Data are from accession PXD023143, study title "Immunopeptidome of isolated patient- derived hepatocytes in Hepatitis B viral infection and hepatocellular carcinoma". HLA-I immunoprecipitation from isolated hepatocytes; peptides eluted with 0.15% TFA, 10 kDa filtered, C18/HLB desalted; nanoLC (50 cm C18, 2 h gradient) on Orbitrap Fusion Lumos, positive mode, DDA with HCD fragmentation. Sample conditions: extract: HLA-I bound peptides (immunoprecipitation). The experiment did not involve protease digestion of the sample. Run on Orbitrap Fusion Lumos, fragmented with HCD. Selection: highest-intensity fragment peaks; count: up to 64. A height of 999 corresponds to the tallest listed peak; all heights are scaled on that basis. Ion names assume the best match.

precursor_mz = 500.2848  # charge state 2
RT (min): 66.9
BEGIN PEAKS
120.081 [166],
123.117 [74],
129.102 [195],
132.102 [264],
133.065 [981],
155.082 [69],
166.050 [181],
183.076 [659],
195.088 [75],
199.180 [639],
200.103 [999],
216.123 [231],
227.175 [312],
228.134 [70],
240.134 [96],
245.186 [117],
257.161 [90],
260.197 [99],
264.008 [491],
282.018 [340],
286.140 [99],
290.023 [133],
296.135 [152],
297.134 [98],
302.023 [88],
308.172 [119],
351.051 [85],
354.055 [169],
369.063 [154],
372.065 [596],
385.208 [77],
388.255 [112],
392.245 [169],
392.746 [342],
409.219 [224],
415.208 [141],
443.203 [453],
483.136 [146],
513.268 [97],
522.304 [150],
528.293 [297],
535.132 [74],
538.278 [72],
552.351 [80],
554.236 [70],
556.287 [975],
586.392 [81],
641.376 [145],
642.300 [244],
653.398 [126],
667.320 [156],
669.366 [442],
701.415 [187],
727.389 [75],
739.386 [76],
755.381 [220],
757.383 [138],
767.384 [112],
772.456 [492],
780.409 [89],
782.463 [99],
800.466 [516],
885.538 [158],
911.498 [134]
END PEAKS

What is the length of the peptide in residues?
9 residues long.

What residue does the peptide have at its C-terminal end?
Leucine or isoleucine, L/I.

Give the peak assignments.
132.102  y1 +L
245.186  y2 +I
552.351  y5 +GHI
653.398  y6 +T
800.466  y7 +F
200.103  b2 +AQ
642.300  b6
755.381  b7 +I
227.175  y2-H2O
782.463  y7-H2O
911.498  y8-NH3
183.076  b2-NH3
727.389  a7
296.135  internal TGH
308.172  internal GHI
409.219  internal TGHI
443.203  internal FTGH
120.081  imm F

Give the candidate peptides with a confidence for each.
AQFTGHIIL - 0.99

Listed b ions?
b2, b6 and b7.

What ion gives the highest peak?
m/z 200.103 is assigned as b2, that is, the first 2 residues (AQ), charge 1+.

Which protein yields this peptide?
Selenoprotein N (SELENON, Q9NZV5), residues 311 to 319.

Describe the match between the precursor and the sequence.
Error +0.1 ppm vs. calculated m/z 500.2847.